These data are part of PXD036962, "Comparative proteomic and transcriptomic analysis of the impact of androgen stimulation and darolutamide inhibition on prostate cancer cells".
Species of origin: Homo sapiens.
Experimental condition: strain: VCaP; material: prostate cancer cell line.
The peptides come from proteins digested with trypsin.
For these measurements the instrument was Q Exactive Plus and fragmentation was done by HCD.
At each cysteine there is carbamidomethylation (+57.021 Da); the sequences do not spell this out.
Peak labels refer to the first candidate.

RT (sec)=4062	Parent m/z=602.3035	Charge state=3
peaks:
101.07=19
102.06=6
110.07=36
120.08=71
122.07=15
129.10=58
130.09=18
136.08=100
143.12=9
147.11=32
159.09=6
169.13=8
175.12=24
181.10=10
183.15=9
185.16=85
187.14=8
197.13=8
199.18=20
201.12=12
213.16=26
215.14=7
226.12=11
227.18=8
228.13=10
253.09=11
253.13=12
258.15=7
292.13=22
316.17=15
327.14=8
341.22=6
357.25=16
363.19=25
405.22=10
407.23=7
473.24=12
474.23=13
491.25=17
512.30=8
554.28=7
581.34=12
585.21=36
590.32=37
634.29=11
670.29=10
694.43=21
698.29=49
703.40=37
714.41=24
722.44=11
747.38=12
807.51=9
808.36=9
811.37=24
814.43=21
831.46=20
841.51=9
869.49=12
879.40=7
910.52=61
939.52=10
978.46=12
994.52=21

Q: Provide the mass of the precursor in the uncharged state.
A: With 1.00728 as the proton mass, (m/z − 1.00728) × 3 = 1803.889 Da.

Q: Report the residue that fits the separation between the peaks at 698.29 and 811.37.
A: A residue mass of 113.08, that of leucine or isoleucine (L/I), matches the observed gap of 113.08.

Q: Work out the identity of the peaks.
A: 147.11 = y1 +K | 363.19 = y3 +SE | 491.25 = y4 +Q | 590.32 = y5 +V | 703.40 = y6 +L | 831.46 = y7 +Q | 994.52 = y8 +Y | 253.09 = b2 +DH | 585.21 = b5 +M[Oxidation]GQ | 698.29 = b6 +L | 811.37 = b7 +L | 129.10 = y1-H2O | 130.09 = y1-NH3 | 258.15 = y2-H2O | 473.24 = y4-H2O | 814.43 = y7-NH3 | 407.23 = y7-H2O^2+ | 670.29 = a6 | 341.22 = internal-QLV | 101.07 = imm Q | 102.06 = imm E | 110.07 = imm H | 136.08 = imm Y

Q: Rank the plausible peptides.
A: DHM[Oxidation]GQLLYQLVQSEK (prob. 99%)